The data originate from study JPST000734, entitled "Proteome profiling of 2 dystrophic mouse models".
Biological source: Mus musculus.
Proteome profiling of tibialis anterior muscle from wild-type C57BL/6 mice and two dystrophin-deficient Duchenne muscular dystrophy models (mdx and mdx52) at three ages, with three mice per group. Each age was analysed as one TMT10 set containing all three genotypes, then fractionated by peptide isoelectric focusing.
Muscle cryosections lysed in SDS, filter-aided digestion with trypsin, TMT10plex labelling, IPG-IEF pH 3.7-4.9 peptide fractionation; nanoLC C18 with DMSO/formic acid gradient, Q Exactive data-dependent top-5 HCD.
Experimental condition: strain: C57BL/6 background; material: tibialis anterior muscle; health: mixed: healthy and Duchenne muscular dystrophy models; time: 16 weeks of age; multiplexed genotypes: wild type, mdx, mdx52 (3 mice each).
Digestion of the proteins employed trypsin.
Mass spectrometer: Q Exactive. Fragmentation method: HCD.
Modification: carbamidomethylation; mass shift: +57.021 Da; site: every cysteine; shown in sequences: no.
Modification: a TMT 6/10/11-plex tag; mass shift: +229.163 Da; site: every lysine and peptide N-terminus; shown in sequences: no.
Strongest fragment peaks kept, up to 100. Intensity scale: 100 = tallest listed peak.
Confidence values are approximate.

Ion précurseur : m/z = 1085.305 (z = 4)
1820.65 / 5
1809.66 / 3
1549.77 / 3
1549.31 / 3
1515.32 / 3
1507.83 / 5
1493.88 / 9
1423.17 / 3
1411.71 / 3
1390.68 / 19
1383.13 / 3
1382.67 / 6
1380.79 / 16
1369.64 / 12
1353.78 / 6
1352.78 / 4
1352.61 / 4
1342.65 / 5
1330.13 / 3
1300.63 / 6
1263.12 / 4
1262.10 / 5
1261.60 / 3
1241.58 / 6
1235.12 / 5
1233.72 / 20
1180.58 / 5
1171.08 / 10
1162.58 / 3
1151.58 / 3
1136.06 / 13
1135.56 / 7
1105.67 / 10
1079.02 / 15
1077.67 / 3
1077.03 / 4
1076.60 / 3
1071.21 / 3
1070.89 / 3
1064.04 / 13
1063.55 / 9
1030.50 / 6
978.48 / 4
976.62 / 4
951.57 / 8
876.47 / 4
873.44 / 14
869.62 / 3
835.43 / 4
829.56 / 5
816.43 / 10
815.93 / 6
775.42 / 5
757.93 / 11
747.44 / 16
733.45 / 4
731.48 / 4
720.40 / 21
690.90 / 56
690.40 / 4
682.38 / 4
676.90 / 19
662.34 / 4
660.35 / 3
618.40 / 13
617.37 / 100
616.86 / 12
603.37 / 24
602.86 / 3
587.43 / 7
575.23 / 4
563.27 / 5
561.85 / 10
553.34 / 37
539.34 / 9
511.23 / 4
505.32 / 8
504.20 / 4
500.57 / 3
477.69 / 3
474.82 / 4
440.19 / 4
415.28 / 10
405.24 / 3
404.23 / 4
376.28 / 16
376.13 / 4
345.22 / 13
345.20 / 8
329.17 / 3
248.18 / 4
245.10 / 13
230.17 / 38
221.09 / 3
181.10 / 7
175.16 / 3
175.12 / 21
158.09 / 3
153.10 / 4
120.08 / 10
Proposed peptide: KIEFEQFLPM(+15.99)MQAISNNKDQGGYEDFVEGLR isolated at M+1 (toss-up) or KIEFEQFLPM(+15.99)MQ(+0.98)AISNNKDQGGYEDFVEGLR (long shot) or KIEFEQFLPMM(+15.99)Q(+0.98)AISNNKDQGGYEDFVEGLR (long shot) or KIEFEQFLP(+15.99)MMQ(+0.98)AISNNKDQGGYEDFVEGLR (long shot)
Observed mass: 4337.191 Da (M+1 peak)
Ion assignments (first sequence): {"imm(F)": 120.08, "y1-NH3": 158.09, "y1": 175.12, "internal GY": 221.09, "tag ion": 230.17, "internal PM(+15.99)": 245.10, "y3": 345.22, "internal PM(+15.99)M": 376.13, "b3++": 415.28, "internal PM(+15.99)MQ": 504.20, "b5++": 553.34, "internal PM(+15.99)MQA": 575.23, "b1": 587.43, "b6++": 617.37, "b7-NH3++": 682.38, "b7++": 690.90, "y6": 720.40, "b8++": 747.44, "b3": 829.56, "y7": 835.43, "b4": 976.62, "y15++": 978.48, "a5": 1077.67, "y17++": 1079.02, "b5": 1105.67, "y18++": 1135.56, "y18++ 13C": 1136.06, "y19-NH3++": 1162.58, "y19++": 1171.08, "b6": 1233.72, "y20++": 1235.12, "y11": 1241.58, "y21++": 1300.63, "y12-NH3": 1352.61, "a7": 1352.78, "a7 13C": 1353.78, "y12": 1369.64, "b7": 1380.79, "b8": 1493.88}